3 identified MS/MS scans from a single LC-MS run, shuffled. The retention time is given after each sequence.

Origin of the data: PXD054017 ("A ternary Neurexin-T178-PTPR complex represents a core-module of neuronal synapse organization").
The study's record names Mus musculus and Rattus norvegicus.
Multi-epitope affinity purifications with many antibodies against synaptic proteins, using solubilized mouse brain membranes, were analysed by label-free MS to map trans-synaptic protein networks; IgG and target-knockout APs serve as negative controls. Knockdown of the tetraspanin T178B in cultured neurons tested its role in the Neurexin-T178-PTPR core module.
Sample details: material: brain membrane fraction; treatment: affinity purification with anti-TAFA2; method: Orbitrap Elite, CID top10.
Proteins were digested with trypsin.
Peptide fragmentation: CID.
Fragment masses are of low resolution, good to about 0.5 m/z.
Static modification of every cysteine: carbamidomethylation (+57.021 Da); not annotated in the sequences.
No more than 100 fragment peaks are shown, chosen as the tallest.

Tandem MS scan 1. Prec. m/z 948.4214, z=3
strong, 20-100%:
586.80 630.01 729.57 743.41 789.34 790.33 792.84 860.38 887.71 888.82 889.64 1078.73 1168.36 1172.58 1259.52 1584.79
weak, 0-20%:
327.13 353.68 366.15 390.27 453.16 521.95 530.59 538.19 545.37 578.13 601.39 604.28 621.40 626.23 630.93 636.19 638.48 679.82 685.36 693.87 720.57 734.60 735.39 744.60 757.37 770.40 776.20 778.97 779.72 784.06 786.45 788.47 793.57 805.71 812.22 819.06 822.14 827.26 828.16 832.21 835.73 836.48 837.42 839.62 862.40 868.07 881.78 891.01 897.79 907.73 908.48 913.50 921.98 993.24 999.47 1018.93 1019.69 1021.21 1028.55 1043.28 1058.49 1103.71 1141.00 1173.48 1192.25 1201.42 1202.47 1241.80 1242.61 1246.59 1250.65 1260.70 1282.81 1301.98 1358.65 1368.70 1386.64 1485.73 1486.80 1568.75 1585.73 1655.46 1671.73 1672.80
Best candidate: [Gln->pyro-Glu]-QSEPNSM[Oxidation]DKNAGQVVSPQSAPACAENK
Probability correct: 99%
Fragment matches: 390.27 is y3, 586.80 is y11++, 601.39 is b11++, 604.28 is y5-NH3, 626.23 is b6, 630.01 is b12++, 679.82 is y13++, 693.87 is b13++, 729.57 is y14++, 743.41 is b14++, 789.34 is y7, 790.33 is y7 isotope, 792.84 is b15++, 793.57 is y15++, 822.14 is y16++, 836.48 is b16++, 839.62 is y24+++, 860.38 is y8, 999.47 is b9-NH3, 1018.93 is b20-H2O++, 1058.49 is y10-NH3, 1172.58 is y11, 1173.48 is y11 isotope, 1192.25 is b23++, 1201.42 is b11, 1202.47 is b11 isotope, 1242.61 is y12-NH3, 1259.52 is y12, 1260.70 is y12 isotope, 1358.65 is y13, 1386.64 is b13, 1485.73 is b14, 1486.80 is b14 isotope, 1568.75 is y15-NH3, 1584.79 is b15, 1671.73 is b16, 1672.80 is b16 isotope
RT: 35.1 min

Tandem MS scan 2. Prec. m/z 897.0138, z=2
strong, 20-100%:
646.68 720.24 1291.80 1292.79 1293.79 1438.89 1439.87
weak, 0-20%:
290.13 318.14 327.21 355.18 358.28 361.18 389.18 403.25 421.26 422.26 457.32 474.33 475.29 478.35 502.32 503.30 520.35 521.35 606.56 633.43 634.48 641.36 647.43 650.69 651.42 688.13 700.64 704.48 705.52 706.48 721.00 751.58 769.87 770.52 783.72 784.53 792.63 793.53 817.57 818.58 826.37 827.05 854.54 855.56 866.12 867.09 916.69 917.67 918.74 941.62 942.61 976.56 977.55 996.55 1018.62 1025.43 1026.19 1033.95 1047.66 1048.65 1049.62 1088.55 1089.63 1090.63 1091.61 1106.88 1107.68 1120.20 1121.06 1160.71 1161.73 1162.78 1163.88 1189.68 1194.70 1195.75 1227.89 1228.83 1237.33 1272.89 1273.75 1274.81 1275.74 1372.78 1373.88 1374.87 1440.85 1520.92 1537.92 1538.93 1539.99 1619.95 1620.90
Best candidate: AAIVFPM[Oxidation]MVLALVFVR
Probability correct: 85%
Alternative assignments: AAIVFPMM[Oxidation]VLALVFVR [10%]
The peaks do not settle the modification site.
Fragment matches under the best match: 327.21 is a4, 355.18 is b4, 403.25 is y3-H2O, 421.26 is y3, 422.26 is y3 isotope, 474.33 is a5, 502.32 is b5, 520.35 is y4, 521.35 is y4 isotope, 633.43 is y5, 634.48 is y5 isotope, 646.68 is y11++, 704.48 is y6, 705.52 is y6 isotope, 720.24 is y12++, 817.57 is y7, 818.58 is y7 isotope, 916.69 is y8, 976.56 is b9, 1047.66 is y9, 1089.63 is b10, 1090.63 is b10 isotope, 1160.71 is b11, 1194.70 is y10, 1195.75 is y10 isotope, 1274.81 is y11-NH3, 1275.74 is y11-NH3 isotope, 1291.80 is y11, 1372.78 is b13, 1438.89 is y12, 1520.92 is y13-NH3, 1537.92 is y13
RT: 75.8 min

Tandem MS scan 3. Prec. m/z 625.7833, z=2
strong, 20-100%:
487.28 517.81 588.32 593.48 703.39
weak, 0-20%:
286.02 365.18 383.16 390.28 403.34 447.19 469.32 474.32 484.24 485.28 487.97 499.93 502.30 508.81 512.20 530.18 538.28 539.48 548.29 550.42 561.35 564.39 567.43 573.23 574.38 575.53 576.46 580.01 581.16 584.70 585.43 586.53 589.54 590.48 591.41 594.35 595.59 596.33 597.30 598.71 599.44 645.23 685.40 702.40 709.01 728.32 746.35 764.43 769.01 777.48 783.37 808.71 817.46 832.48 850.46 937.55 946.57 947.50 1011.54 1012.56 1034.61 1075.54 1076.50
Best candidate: ESPSFDTPSQR
Probability correct: 99%
Fragment matches: 383.16 is b4-H2O, 487.28 is y4, 508.81 is y9-H2O++, 517.81 is y9++, 530.18 is b5-H2O, 548.29 is b5, 561.35 is y10++, 588.32 is y5, 645.23 is b6-H2O, 685.40 is y6-H2O, 703.39 is y6, 746.35 is b7-H2O, 764.43 is b7, 832.48 is y7-H2O, 850.46 is y7, 937.55 is y8, 1034.61 is y9
RT: 30.9 min